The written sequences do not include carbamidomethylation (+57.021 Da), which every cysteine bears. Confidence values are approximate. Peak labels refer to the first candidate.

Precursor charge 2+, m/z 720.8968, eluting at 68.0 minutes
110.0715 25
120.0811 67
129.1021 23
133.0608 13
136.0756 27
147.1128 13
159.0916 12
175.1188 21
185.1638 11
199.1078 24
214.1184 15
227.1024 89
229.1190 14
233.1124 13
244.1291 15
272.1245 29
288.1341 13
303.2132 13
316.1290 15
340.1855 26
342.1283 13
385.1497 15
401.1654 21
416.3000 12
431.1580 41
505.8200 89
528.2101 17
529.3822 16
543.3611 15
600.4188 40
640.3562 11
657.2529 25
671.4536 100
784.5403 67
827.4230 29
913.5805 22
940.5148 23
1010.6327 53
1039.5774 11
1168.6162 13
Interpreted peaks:
ion	m/z
y1	147.11
y2	303.21
y3	416.30
y4	529.38
y5	600.42
y6	671.45
y7	784.54
y8	913.58
y9	1010.63
y9^2	505.82
b3	316.13
b4	431.16
b5	528.21
b6	657.25
y1-H2O	129.10
a3	288.13
int. PE-CO	199.11
int. PE	227.10
int. PEI	340.19
int. DPE	342.13
Imm-F	120.08
Interpretation: (pyro)-QGFDPEIAALIRK [very strong, 99%]
Modified residues: cyclisation to pyroglutamate on the N-terminus | Bond coverage: 10 of 12 | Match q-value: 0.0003 | Observed mass: 1439.779 Da

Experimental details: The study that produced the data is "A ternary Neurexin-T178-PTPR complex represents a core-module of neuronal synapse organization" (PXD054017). The study's record names Mus musculus and Rattus norvegicus. Digest: trypsin.